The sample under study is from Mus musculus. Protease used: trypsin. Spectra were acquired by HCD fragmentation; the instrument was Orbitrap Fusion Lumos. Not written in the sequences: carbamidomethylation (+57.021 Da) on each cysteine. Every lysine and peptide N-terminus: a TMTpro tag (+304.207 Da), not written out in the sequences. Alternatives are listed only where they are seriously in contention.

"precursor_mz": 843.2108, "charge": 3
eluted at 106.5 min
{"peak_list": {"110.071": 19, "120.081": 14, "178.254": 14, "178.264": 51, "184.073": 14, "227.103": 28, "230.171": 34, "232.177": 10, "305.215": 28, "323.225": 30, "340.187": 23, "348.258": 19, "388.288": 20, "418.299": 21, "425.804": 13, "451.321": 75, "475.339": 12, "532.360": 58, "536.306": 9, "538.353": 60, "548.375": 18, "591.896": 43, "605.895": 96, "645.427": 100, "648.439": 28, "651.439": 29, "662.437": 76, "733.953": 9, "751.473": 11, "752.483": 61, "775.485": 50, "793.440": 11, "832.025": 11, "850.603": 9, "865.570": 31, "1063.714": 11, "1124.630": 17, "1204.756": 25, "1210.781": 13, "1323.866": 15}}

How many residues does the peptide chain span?
Peptide length = 14 residues.

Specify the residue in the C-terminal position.
K, lysine.

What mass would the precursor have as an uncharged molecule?
2526.611 Da, which is the difference m/z − 1.00728 multiplied by 3.

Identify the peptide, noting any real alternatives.
LKVNFLPEIITLSK
Confidence in the match: confident

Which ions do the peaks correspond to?
120.081,immonium F
227.103,internal-PE
305.215,tag ion
340.187,internal-LPE
418.299,b1
425.804,b2²⁺
451.321,y1
475.339,b3²⁺
532.360,b4²⁺
538.353,y2
605.895,b5²⁺
651.439,y3
662.437,b6²⁺
752.483,y4
775.485,b8²⁺
832.025,b9²⁺
850.603,b2
865.570,y5
1063.714,b4
1204.756,y8
1210.781,b5
1323.866,b6

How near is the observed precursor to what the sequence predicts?
Theoretical m/z 843.2063; mass error +5.3 ppm.

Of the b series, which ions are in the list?
b1, b2, b3, b4, b5, b6, b8 and b9.

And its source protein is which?
Cytoplasmic dynein 1 heavy chain 1 (Dync1h1, Q9JHU4), residues 733 to 746.

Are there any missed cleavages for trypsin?
Number missed: 1, directly after K2.